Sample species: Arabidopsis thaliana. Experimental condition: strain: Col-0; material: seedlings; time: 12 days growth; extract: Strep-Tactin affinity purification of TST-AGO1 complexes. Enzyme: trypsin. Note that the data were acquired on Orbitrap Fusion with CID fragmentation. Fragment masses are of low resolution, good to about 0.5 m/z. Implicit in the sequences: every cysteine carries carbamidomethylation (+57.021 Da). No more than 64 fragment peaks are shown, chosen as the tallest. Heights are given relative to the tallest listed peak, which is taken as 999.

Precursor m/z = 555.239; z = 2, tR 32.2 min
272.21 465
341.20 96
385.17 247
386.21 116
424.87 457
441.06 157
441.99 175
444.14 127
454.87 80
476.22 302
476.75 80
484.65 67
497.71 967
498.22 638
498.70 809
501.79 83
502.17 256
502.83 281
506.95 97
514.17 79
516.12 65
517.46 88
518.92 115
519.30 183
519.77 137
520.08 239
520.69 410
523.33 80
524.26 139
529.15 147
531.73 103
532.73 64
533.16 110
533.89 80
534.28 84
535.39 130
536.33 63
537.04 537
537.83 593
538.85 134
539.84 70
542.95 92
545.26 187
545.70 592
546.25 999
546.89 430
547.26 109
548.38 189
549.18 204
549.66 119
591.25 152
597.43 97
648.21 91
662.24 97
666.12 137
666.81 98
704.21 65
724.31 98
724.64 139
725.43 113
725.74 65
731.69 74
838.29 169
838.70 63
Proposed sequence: SACEAFGDPR
Match probability: 0.99
PTMs: only the fixed ones
Formula: C45H68N14O17S
Monoisotopic mass: 1108.4608 Da
Explained intensity: 20%
Precursor neutral mass: 1108.463 Da
Stretches of unproven order: S1-A2, C3-E4, G7-D8, P9-R10
Assignments: 272.21 [y2]; 444.14 [y4]; 476.22 [y8^2]; 519.30 [b5]; 546.25 [parent-H2O^2]; 591.25 [y5]; 648.21 [b6-H2O]; 662.24 [y6]; 666.12 [b6]; 838.29 [b8]